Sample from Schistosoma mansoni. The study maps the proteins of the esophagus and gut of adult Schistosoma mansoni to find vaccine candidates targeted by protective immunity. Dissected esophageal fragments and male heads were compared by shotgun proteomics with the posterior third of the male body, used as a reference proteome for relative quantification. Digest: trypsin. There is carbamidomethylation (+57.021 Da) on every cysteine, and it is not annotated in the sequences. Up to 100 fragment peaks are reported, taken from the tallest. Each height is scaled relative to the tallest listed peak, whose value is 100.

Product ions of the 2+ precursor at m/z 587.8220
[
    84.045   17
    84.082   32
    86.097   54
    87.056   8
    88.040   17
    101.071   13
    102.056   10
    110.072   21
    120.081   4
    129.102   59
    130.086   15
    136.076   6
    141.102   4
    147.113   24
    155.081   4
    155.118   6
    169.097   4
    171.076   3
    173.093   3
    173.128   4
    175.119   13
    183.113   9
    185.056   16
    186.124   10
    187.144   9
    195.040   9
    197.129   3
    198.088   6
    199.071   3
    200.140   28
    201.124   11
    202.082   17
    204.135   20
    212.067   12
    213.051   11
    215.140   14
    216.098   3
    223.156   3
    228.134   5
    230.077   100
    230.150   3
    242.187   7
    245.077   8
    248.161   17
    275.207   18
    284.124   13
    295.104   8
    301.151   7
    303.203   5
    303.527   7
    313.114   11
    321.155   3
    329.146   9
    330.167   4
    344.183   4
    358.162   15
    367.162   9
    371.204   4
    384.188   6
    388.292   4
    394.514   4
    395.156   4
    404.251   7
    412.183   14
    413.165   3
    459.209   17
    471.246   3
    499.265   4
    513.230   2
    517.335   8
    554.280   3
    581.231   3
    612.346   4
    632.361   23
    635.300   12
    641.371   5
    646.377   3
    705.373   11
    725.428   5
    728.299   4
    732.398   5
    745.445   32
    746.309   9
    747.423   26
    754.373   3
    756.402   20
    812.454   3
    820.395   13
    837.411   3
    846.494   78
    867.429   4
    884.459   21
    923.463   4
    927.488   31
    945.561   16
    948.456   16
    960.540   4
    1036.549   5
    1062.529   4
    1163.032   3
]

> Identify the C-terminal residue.
It is lysine (K).

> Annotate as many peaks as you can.
| m/z | ion |
|---|---|
| 147.11 | y1+ +K |
| 275.21 | y2+ +K |
| 388.29 | y3+ +I |
| 517.34 | y4+ +E |
| 632.36 | y5+ +D |
| 745.45 | y6+ +L |
| 846.49 | y7+ +T |
| 945.56 | y8+ +V |
| 230.08 | b2+ +DN |
| 329.15 | b3+ +V |
| 129.10 | y1-H2O+ |
| 130.09 | y1-NH3+ |
| 212.07 | b2-H2O+ |
| 213.05 | b2-NH3+ |
| 412.18 | b4-H2O+ |
| 413.17 | b4-NH3+ |
| 88.04 | a1+ |
| 202.08 | a2+ |
| 301.15 | a3+ |
| 330.17 | int(TLD) |
| 358.16 | int(LDE) |
| 459.21 | int(TLDE) |
| 471.25 | int(LDEI) |
| 84.05 | imm(E-H2O) |
| 84.08 | imm(K-NH3) |
| 86.10 | imm(L/I) |
| 87.06 | imm(N) |
| 102.06 | imm(E) |

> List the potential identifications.
DNVTLDEIKK
ID confidence: 0.99

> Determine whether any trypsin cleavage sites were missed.
1 altogether: after K9.

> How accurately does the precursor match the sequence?
The m/z calculates to 587.8193, so the error is +4.5 ppm.

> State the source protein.
protein-serine/threonine phosphatase (G4V8L2), residues 344 to 353 (not unique: other genes encoding it, 1).

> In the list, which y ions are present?
y1, y2, y3, y4, y5, y6, y7 and y8.